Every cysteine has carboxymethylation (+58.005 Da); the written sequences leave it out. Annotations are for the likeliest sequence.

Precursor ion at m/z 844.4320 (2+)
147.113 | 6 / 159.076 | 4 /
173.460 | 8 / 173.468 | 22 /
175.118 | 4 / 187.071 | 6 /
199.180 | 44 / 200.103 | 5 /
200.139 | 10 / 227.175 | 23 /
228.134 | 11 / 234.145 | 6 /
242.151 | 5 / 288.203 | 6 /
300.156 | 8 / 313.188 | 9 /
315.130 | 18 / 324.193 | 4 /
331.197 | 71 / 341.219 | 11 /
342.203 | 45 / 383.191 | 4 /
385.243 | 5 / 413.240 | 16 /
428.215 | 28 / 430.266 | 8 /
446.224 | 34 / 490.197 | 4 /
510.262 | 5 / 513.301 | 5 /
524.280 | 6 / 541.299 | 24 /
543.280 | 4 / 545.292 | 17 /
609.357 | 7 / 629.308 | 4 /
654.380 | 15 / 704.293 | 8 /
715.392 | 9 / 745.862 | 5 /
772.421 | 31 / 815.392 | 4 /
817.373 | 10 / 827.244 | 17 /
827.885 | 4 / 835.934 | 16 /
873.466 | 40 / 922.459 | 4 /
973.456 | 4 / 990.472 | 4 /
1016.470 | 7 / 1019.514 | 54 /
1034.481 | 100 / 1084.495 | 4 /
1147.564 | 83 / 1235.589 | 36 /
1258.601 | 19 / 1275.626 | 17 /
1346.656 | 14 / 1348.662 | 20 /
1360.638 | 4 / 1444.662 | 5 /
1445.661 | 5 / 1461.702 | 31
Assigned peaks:
* 1034.481 = y10+
* 1147.564 = y11+
* 331.197 = y3+
* 342.203 = b3+
* 199.180 = a2+
* 873.466 = y9+
* 446.224 = y4+
* 1461.702 = y14+
* 772.421 = y8+
* 428.215 = y4-H2O+
* 541.299 = b5+
* 227.175 = b2+
* 1258.601 = y12-NH3+
* 315.130 = int(DAQ)
* 545.292 = y5+
* 1275.626 = y12+
* 413.240 = b4+
* 654.380 = b6+
* 1346.656 = y13+
* 228.134 = int(GGI)
* 715.392 = y7+
* 313.188 = y3-H2O+
* 300.156 = int(LDA)
* 1016.470 = y10-H2O+
* 147.113 = y1+
* 187.071 = int(DA)
* 234.145 = y2+
* 385.243 = a4+
* 1445.661 = y14-NH3+ M+1
* 1444.662 = y14-NH3+
* 242.151 = int(QL)
* 513.301 = a5+
* 200.103 = int(AQ)
* 629.308 = y12-H2O++
* 324.193 = b3-H2O+
* 159.076 = int(TG)
* 815.392 = b7+
* 973.456 = b9+
Putative peptide: LLDAQLCTGGIVDPSK
How sure: high
Competing matches: none
PTMs: only the fixed ones
Molecular formula: C72H122N18O26S
Monoisotopic mass: 1686.8498 Da
Bond coverage: 13 of 15
Measured neutral mass: 1686.849 Da
Residues whose order the peaks leave open: G10-I11

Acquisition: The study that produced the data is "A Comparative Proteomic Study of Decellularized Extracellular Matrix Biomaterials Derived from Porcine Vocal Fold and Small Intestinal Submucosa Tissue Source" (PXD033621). The sample is from Sus scrofa. Sample conditions: material: vocal fold; treatment: native (not decellularized). The peptides result from digestion with trypsin. The instrument used was Orbitrap Fusion.